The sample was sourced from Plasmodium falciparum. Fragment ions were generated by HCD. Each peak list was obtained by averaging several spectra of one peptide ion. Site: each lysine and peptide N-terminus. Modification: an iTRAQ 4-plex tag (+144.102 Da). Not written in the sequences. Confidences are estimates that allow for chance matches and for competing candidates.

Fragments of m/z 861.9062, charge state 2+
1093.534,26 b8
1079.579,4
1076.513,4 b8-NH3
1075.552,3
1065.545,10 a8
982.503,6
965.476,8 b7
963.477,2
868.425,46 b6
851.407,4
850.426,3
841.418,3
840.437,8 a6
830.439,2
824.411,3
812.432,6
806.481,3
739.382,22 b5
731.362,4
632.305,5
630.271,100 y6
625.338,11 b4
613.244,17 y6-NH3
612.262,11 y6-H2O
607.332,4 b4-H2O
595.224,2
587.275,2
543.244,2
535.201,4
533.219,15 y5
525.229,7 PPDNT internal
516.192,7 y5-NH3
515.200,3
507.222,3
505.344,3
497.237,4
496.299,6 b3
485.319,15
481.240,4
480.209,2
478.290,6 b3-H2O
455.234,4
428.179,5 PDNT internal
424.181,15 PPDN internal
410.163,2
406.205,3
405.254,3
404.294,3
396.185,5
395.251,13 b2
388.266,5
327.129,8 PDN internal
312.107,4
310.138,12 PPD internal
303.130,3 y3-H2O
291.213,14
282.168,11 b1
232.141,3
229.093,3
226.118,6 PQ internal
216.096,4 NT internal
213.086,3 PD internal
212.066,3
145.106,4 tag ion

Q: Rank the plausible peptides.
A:
- HLTENEPQPPDNTS | confident

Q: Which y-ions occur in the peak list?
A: y5 and y6.